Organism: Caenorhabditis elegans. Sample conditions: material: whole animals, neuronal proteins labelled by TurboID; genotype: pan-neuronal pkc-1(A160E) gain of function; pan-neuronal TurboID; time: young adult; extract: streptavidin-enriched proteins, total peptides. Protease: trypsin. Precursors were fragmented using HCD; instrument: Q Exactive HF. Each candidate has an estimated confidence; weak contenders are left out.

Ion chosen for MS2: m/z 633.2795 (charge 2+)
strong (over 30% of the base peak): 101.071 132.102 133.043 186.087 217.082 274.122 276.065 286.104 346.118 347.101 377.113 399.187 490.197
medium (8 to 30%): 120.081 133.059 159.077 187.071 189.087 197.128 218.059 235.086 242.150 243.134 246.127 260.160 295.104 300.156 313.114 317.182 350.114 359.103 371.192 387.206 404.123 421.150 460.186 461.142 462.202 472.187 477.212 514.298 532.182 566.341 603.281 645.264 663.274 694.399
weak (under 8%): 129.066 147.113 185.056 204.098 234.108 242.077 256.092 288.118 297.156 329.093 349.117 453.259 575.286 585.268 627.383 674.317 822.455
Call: SEC(+57.02)LIADC(+57.02)GQL
Confidence: 99%
PTMs: carbamidomethylation on C3 and carbamidomethylation on C8; Elemental formula: C50H84N14O20S2; Theoretical neutral mass: 1264.5428 Da; Mass error: +1.3 ppm; Explained intensity: 56%; Bonds covered: 9 of 10; Protein's organism: Caenorhabditis elegans; Precursor neutral mass: 1264.544 Da
Fragment annotation: imm(Q) at 101.07; y1 at 132.10; imm(C(cam)) at 133.04; a2 at 189.09; b2 at 217.08; y2-H2O at 242.15; y2-NH3 at 243.13; y2 at 260.16; y3-NH3 at 300.16; y3 at 317.18; internal-C(+57.02)GQ at 346.12; internal-ADC(+57.02) at 347.10; a3 at 349.12; b3-H2O at 359.10; b3 at 377.11; internal-C(+57.02)LI at 387.21; internal-ADC(+57.02)G at 404.12; y4-NH3 at 460.19; internal-DC(+57.02)GQ at 461.14; a4 at 462.20; b4-H2O at 472.19; y4 at 477.21; b4 at 490.20; a5 at 575.29; b5-H2O at 585.27; b5 at 603.28; y6-H2O at 645.26; y6 at 663.27; b6 at 674.32
Looks chimeric with: RQPALQQFTTVLPAQAK, charge 3, m/z 633.03; its peaks: y1 at 147.11; b4 at 453.26; y5 at 514.30; b5 at 566.34; y6 at 627.38; b6 at 694.40; b7 at 822.46